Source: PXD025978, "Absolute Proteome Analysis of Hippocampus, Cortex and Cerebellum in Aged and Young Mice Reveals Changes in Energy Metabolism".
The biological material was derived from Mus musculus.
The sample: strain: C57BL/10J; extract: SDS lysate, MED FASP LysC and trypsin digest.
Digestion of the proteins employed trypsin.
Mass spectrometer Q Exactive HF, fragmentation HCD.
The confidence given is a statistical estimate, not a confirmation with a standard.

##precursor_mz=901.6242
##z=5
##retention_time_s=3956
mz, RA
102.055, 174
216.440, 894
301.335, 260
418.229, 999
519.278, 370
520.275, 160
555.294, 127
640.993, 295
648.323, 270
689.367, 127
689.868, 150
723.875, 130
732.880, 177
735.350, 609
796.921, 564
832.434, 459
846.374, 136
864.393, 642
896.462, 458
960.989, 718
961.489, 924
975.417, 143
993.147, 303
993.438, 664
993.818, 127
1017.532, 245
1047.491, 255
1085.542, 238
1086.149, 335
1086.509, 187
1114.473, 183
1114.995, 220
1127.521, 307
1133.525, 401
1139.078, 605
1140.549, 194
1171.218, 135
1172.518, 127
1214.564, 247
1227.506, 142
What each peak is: 418.229 -> y4 | 519.278 -> y5 +T | 648.323 -> y6 +E | 735.350 -> y7 +S | 864.393 -> y8 +E | 993.438 -> y9 +E | 846.374 -> y15(2+) | 1114.473 -> y20(2+) | 689.367 -> b12(2+) | 732.880 -> b13(2+) +S | 796.921 -> b14(2+) +Q | 832.434 -> b15(2+) +A | 555.294 -> b15(3+) | 896.462 -> b16(2+) +Q | 960.989 -> b17(2+) +E | 640.993 -> b17(3+) | 1017.532 -> b18(2+) +L | 1139.078 -> b20(2+) +QD | 1133.525 -> b30(3+) | 1171.218 -> b31(3+) +L | 975.417 -> y9-H2O | 1227.506 -> y22-NH3(2+) | 723.875 -> b13-H2O(2+) | 102.055 -> imm(E) | 689.868 -> b12(2+)+i | 961.489 -> b17(2+)+i
First choice: [Gln->pyro-Glu]-QLPHRRVTFSATSQAQELQDPSQHSYYDSGLEESETPSSK, probable
Explained intensity: 72%
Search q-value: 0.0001
Source protein: Protocadherin 1 (Pcdh1, F7BJK1)
Organism: Mus musculus
Precursor neutral mass: 4503.085 Da